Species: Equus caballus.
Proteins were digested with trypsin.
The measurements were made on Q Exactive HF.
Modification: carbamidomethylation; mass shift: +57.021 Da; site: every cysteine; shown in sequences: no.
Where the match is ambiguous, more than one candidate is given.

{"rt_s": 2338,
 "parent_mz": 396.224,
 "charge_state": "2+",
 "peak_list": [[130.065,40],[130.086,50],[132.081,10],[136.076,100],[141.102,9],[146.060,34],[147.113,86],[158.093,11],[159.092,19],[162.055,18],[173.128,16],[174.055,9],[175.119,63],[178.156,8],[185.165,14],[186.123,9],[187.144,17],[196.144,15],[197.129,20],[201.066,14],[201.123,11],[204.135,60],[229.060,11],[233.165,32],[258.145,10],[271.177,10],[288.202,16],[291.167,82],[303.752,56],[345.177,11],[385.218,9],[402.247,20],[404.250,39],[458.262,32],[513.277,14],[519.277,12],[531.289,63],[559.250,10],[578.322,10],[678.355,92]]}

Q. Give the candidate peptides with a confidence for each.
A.
  ISGSRSGK (99%)

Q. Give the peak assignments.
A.
- y7+, 678.355
- y1+, 147.113
- y3+, 291.167
- y2+, 204.135
- y1-NH3+, 130.086
- a2+, 173.128
- b2+, 201.123
- b4+, 345.177
- b3+, 258.145
- y2-H2O+, 186.123

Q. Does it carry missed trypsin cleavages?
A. Cleavage was missed after R5, for a total of 1.

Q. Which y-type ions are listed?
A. y1, y2, y3 and y7.

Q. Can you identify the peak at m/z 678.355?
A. You are looking at y7+ at m/z 678.355, which corresponds to the last 7 residues (SGSRSGK), charge 1+.

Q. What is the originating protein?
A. Immmunoglobulin lambda light chain variable region (IGL, A0A0A1E6J6), residues 76 to 83.